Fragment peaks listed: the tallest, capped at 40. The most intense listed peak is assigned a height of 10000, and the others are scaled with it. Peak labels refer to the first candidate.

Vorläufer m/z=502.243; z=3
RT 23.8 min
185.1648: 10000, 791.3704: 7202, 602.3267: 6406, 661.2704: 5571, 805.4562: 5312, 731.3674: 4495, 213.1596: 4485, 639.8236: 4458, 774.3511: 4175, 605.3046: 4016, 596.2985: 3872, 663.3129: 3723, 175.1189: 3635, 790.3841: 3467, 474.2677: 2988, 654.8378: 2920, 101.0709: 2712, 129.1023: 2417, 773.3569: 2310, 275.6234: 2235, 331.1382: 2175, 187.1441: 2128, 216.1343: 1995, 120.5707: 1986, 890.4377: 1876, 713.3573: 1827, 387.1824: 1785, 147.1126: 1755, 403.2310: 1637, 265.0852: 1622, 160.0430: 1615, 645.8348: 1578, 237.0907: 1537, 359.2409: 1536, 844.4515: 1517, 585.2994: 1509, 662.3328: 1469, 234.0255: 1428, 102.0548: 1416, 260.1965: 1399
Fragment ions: 175.1189 (y1+ +R), 359.2409 (y3+ +IA), 474.2677 (y4+ +D), 602.3267 (y5+ +Q), 731.3674 (y6+ +E), 844.4515 (y7+ +L), 661.2704 (b5+), 331.1382 (b5++), 774.3511 (b6+ +L), 585.2994 (y5-NH3+), 713.3573 (y6-H2O+), 101.0709 (Q immonium), 102.0548 (E immonium)
Peptide matches: {"[+57.0215]-DRM[+15.9949]GQLEQDIAR": "possible, 45%", "D[+57.0215]RM[+15.9949]GQLEQDIAR": "unlikely, 20%"}
Neutral mass: 1503.707 Da

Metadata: The specimen is from Caenorhabditis elegans. Conditions of this sample: treatment: BS3 cross-linking; dose: 0.5 mM BS3; extract: in-gel trypsin digest of cross-linked bands. The enzyme used for digestion was trypsin. Measurements were performed with Orbitrap Ascend as the instrument.